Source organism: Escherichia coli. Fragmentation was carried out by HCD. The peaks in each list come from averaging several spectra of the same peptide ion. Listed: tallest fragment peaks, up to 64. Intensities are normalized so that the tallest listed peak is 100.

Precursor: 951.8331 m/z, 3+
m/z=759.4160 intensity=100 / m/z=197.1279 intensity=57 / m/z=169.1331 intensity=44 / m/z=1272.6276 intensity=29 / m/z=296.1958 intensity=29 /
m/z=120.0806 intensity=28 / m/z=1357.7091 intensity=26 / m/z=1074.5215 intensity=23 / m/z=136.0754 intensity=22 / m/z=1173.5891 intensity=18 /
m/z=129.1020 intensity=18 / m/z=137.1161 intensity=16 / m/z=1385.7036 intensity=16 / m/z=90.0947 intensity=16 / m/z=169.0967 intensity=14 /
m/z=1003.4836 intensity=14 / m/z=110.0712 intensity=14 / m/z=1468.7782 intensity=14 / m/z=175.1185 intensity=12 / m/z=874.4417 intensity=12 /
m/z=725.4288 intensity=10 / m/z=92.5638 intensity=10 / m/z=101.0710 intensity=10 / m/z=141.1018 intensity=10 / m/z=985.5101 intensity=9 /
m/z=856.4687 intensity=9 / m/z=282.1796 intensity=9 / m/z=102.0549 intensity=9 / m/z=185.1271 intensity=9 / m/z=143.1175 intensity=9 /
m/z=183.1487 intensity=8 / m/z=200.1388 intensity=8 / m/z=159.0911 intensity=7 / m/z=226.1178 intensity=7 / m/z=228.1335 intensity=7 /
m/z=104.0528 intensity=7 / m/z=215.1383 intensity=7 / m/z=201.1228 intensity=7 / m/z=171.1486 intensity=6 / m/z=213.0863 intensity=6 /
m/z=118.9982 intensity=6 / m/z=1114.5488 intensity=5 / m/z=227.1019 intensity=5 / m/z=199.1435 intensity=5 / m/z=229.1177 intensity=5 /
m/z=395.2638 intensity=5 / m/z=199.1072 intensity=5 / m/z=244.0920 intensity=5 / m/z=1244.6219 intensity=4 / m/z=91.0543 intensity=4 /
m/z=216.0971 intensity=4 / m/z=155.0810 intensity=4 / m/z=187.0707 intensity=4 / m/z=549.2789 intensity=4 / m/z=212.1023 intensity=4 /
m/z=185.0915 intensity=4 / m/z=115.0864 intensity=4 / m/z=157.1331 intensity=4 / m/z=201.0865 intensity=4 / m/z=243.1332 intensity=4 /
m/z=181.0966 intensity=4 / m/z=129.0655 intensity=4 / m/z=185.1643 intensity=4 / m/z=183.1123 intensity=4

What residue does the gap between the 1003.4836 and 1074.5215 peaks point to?
That is a gap of 71.0379, so it matches alanine (A) (residue mass 71.0371).

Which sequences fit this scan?
NLDRLLMEETGIPVVVAEDPLTCVAR
Confidence in the match: 0.99
Alternative assignments: -

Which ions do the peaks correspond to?
| m/z | ion |
|---|---|
| 175.12 | y1 |
| 549.28 | y5 |
| 759.42 | y7 |
| 874.44 | y8 |
| 1003.48 | y9 |
| 1074.52 | y10 |
| 1173.59 | y11 |
| 1468.78 | y14 |
| 228.13 | b2 |
| 725.43 | b6 |
| 856.47 | b7 |
| 985.51 | b8 |
| 1114.55 | b9 |
| 1272.63 | b11 |
| 1385.70 | b12 |
| 200.14 | a2 |
| 1244.62 | a11 |
| 1357.71 | a12 |
| 296.20 | int(PVV) |
| 395.26 | int(PVVV) |
| 102.05 | immonium E |
| 104.05 | immonium M |

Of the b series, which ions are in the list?
b2, b6, b7, b8, b9, b11 and b12.